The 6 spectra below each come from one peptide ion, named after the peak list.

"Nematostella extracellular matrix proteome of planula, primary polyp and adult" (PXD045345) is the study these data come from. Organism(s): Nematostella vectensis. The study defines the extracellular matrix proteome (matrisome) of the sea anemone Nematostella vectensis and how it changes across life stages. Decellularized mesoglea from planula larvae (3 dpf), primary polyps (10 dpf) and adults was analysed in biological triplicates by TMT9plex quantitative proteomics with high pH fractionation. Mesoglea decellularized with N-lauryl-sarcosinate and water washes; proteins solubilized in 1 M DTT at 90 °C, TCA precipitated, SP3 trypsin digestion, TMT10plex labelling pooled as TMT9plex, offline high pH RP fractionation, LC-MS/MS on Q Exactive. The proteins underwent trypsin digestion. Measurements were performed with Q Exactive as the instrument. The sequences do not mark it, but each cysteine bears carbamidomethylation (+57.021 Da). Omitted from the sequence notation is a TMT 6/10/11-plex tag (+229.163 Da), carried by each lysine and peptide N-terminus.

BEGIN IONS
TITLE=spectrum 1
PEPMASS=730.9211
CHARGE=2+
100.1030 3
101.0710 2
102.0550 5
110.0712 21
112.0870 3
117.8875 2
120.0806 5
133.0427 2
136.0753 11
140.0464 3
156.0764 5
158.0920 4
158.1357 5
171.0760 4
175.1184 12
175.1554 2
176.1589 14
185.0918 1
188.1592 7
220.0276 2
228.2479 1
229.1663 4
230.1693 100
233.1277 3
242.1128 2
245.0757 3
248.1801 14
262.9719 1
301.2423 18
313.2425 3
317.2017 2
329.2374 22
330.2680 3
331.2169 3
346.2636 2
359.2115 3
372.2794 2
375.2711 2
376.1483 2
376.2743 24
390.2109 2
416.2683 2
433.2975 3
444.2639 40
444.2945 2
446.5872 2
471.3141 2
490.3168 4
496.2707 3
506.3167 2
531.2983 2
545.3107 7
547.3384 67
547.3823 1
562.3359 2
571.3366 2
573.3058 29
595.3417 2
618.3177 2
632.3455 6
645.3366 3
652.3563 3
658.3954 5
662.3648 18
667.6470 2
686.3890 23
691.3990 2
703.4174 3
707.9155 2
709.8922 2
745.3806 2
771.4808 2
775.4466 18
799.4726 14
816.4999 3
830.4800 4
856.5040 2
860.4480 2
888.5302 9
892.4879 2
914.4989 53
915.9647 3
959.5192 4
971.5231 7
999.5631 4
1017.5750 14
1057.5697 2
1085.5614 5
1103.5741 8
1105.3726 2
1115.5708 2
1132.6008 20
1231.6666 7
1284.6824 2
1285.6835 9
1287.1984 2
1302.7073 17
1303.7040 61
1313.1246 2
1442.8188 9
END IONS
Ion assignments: 376.2743 [y1]; 490.3168 [y2]; 547.3384 [y3]; 662.3648 [y4]; 775.4466 [y5]; 888.5302 [y6]; 1017.5750 [y7]; 1132.6008 [y8]; 329.2374 [b1]; 444.2639 [b2]; 573.3058 [b3]; 686.3890 [b4]; 799.4726 [b5]; 914.4989 [b6]; 971.5231 [b7]; 1085.5614 [b8]; 645.3366 [y4-17]; 999.5631 [y7-18]; 1115.5708 [y8-17]; 301.2423 [a1]; 416.2683 [a2]; 545.3107 [a3]; 658.3954 [a4]; 771.4808 [a5]; 1057.5697 [a8]; 245.0757 [DE internal]; 102.0550 [imm. E]; 230.1693 [intact tag]
Best hit: VDELLDGNK
P(correct): 99%
Alternatives: none in contention
Intensity explained: 61%
Stretches of unproven order: none

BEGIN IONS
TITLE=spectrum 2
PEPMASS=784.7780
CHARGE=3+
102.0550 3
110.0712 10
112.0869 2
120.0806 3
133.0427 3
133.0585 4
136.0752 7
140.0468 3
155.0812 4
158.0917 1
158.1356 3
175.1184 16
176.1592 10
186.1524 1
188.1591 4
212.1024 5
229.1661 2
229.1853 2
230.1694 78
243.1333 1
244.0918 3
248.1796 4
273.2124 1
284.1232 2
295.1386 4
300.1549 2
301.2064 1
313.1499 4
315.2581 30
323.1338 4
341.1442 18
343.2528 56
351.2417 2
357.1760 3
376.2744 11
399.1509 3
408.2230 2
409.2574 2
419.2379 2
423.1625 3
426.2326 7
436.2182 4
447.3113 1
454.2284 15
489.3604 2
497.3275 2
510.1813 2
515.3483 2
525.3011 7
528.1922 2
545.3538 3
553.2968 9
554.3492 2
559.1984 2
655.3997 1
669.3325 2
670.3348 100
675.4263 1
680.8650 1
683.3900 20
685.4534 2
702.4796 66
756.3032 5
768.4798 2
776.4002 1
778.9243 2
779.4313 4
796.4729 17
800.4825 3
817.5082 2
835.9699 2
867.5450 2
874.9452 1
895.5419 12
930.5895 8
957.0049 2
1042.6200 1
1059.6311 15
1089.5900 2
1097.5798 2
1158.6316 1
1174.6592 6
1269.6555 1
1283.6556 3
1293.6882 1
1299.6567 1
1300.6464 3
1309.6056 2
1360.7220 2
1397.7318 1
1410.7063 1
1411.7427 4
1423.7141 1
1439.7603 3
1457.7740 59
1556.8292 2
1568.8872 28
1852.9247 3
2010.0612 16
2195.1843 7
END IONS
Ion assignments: 175.1184 [y1]; 702.4796 [y4]; 817.5082 [y5]; 409.2574 [y5^2]; 930.5895 [y6]; 1059.6311 [y7]; 1174.6592 [y8]; 1360.7220 [y10]; 680.8650 [y10^2]; 1457.7740 [y11]; 1556.8292 [y12]; 778.9243 [y12^2]; 957.0049 [y16^2]; 2010.0612 [y17]; 343.2528 [b1]; 497.3275 [b3]; 554.3492 [b4]; 683.3900 [b5]; 796.4729 [b6]; 895.5419 [b7]; 1293.6882 [b11]; 158.0917 [y1-17]; 515.3483 [y2-17]; 685.4534 [y4-17]; 800.4825 [y5-17]; 1439.7603 [y11-18]; 315.2581 [a1]; 655.3997 [a5]; 768.4798 [a6]; 867.5450 [a7]; 155.0812 [PG internal]; 212.1024 [PGG internal]; 243.1333 [EL internal]; 244.0918 [GGE internal]; 284.1232 [PGE internal]; 300.1549 [GEL internal]; 341.1442 [PGGE internal]; 357.1760 [GGEL internal]; 399.1509 [PGED internal]; 454.2284 [PGGEL internal]; 528.1922 [PGEDE internal]; 553.2968 [PGGELV internal]; 102.0550 [imm. E]; 112.0869 [imm. R-17]; 230.1694 [intact tag]
Best hit: LPGGELVPGEDEIDGLKR
P(correct): 99%
Alternatives: none in contention
Intensity explained: 63%
Stretches of unproven order: G9-E10, G15-K17

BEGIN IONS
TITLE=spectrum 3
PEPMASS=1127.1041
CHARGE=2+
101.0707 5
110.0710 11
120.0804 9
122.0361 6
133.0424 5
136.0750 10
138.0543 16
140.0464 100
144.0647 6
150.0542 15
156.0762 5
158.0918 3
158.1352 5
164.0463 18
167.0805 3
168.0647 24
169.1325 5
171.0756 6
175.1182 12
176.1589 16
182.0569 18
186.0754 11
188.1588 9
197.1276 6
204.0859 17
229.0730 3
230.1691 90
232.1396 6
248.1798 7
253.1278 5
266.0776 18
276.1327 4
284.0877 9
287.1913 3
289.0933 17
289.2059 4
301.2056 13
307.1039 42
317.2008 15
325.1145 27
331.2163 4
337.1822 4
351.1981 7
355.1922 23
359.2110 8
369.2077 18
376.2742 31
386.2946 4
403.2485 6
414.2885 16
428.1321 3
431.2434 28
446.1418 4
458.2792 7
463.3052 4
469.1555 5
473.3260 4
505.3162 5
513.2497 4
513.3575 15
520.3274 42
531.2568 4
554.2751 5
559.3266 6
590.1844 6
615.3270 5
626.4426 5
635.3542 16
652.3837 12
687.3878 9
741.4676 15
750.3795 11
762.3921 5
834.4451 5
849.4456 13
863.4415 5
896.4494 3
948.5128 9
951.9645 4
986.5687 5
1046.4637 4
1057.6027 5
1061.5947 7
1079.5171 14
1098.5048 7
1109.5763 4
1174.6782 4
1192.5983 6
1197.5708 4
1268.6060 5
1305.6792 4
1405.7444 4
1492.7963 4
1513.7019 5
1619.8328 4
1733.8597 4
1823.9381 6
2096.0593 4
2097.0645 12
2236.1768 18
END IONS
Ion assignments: 376.2742 [y1]; 463.3052 [y2]; 520.3274 [y3]; 635.3542 [y4]; 750.3795 [y5]; 849.4456 [y6]; 948.5128 [y7]; 1061.5947 [y8]; 1174.6782 [y9]; 317.2008 [b1]; 431.2434 [b2]; 615.3270 [b4]; 762.3921 [b5]; 863.4415 [b6]; 1079.5171 [b8]; 1192.5983 [b9]; 1305.6792 [b10]; 1733.8597 [b14]; 289.2059 [a1]; 403.2485 [a2]; 120.0804 [imm. F]; 230.1691 [intact tag]
Best hit: SNPSFTSEIIVVDDGSK
P(correct): 99%
Alternatives: none in contention
Intensity explained: 30%
Stretches of unproven order: P3-S4, S7-E8

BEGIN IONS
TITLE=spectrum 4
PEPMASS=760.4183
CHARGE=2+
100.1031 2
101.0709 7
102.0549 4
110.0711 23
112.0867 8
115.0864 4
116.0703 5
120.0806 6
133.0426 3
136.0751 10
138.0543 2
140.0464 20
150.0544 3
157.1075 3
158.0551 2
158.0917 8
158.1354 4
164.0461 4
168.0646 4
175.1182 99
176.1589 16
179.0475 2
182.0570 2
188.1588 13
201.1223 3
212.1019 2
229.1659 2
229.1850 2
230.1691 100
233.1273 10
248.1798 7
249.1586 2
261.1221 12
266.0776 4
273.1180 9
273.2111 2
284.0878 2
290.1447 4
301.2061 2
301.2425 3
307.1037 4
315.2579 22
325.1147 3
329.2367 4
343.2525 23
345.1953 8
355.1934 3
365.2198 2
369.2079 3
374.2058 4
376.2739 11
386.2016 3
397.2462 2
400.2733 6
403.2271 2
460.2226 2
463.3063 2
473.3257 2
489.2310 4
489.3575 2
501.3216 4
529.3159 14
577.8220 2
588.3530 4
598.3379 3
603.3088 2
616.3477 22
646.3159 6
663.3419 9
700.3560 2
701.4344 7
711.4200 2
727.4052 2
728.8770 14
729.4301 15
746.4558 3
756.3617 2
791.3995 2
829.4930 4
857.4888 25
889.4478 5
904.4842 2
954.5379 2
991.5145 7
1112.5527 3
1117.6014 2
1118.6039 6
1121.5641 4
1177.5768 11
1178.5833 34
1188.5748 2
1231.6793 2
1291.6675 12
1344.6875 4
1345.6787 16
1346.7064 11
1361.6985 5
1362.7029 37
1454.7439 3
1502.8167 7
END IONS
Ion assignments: 175.1182 [y1]; 290.1447 [y2]; 403.2271 [y3]; 663.3419 [y5]; 791.3995 [y6]; 904.4842 [y7]; 991.5145 [y8]; 1177.5768 [y10]; 343.2525 [b1]; 400.2733 [b2]; 529.3159 [b3]; 616.3477 [b4]; 729.4301 [b5]; 857.4888 [b6]; 954.5379 [b7]; 1117.6014 [b8]; 157.1075 [y1-18]; 158.0917 [y1-17]; 273.1180 [y2-17]; 386.2016 [y3-17]; 646.3159 [y5-17]; 598.3379 [b4-18]; 711.4200 [b5-18]; 315.2579 [a1]; 501.3216 [a3]; 588.3530 [a4]; 701.4344 [a5]; 829.4930 [a6]; 374.2058 [PYI internal]; 489.2310 [PYID internal]; 101.0709 [imm. Q]; 102.0549 [imm. E]; 112.0867 [imm. R-17]; 136.0751 [imm. Y]; 230.1691 [intact tag]
Best hit: IGESIQPYIDR
P(correct): 99%
Alternatives: none in contention
Intensity explained: 54%
Stretches of unproven order: none

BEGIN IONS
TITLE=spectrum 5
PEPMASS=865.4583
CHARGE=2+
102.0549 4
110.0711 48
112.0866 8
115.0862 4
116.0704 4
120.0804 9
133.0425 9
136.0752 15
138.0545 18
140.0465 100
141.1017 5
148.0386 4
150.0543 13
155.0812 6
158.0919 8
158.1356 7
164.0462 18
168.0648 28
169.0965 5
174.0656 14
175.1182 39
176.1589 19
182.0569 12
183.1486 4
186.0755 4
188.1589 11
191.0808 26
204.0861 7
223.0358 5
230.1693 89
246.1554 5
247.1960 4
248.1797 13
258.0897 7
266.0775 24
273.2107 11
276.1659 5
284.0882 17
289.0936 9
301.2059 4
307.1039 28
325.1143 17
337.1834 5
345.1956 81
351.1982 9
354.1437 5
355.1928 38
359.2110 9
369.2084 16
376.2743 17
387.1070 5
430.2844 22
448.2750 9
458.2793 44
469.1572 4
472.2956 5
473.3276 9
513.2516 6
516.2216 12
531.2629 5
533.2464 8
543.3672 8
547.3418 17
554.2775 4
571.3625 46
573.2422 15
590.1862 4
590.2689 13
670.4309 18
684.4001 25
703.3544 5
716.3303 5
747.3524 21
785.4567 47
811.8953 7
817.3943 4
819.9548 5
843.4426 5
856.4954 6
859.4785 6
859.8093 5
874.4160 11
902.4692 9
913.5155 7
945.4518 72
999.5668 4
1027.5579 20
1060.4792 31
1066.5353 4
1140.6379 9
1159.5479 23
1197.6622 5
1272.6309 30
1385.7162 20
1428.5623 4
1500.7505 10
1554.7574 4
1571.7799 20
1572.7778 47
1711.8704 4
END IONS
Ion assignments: 175.1182 [y1]; 276.1659 [y2]; 533.2464 [y4]; 590.2689 [y5]; 703.3544 [y6]; 817.3943 [y7]; 874.4160 [y8]; 945.4518 [y9]; 1060.4792 [y10]; 1159.5479 [y11]; 1272.6309 [y12]; 1385.7162 [y13]; 345.1956 [b1]; 458.2793 [b2]; 571.3625 [b3]; 670.4309 [b4]; 785.4567 [b5]; 856.4954 [b6]; 913.5155 [b7]; 1027.5579 [b8]; 1140.6379 [b9]; 1197.6622 [b10]; 158.0919 [y1-17]; 516.2216 [y4-17]; 573.2422 [y5-17]; 430.2844 [a2]; 543.3672 [a3]; 999.5668 [a8]; 112.0866 [imm. R-17]; 133.0425 [imm. C(cam)]; 230.1693 [intact tag]
Best hit: DILVDAGNIGPCTR
P(correct): 99%
Alternatives: none in contention
Intensity explained: 45%
Stretches of unproven order: P11-C12

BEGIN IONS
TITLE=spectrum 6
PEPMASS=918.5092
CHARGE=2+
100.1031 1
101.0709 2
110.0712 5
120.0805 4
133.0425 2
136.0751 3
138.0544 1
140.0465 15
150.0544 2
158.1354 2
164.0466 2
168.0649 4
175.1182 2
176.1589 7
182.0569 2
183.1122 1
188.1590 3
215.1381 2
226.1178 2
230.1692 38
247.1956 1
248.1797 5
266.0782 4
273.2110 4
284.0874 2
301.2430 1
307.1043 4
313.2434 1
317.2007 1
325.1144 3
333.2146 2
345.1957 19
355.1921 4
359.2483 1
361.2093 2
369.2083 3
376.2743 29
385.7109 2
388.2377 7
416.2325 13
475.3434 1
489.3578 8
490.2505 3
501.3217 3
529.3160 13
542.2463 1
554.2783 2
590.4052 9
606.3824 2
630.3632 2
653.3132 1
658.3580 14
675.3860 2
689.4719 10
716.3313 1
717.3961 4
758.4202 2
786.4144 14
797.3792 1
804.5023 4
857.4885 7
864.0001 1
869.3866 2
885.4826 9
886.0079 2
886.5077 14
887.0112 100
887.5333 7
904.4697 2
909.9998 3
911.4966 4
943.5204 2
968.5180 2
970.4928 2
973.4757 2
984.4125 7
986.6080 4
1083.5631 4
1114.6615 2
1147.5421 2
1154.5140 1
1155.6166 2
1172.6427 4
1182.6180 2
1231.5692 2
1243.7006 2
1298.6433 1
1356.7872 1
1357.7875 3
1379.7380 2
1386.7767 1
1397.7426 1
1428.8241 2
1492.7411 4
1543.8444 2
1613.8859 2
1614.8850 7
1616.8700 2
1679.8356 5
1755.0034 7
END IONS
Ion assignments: 376.2743 [y1]; 489.3578 [y2]; 590.4052 [y3]; 689.4719 [y4]; 804.5023 [y5]; 345.1957 [b1]; 416.2325 [b2]; 529.3160 [b3]; 658.3580 [b4]; 786.4144 [b5]; 885.4826 [b6]; 1147.5421 [b8]; 359.2483 [y1-17]; 887.5333 [y6-64]; 986.6080 [y7-64]; 1114.6615 [y8-64]; 1243.7006 [y9-64]; 1356.7872 [y10-64]; 968.5180 [b7-64]; 1182.6180 [b9-64]; 317.2007 [a1]; 388.2377 [a2]; 501.3217 [a3]; 630.3632 [a4]; 758.4202 [a5]; 857.4885 [a6]; 886.5077 [precursor-64^2]; 909.9998 [precursor-17^2]; 101.0709 [imm. Q]; 230.1692 [intact tag]
Best hit: DALEQVM[Oxidation]DVTLK
P(correct): 99%
Alternatives: none in contention
Intensity explained: 45%
Stretches of unproven order: none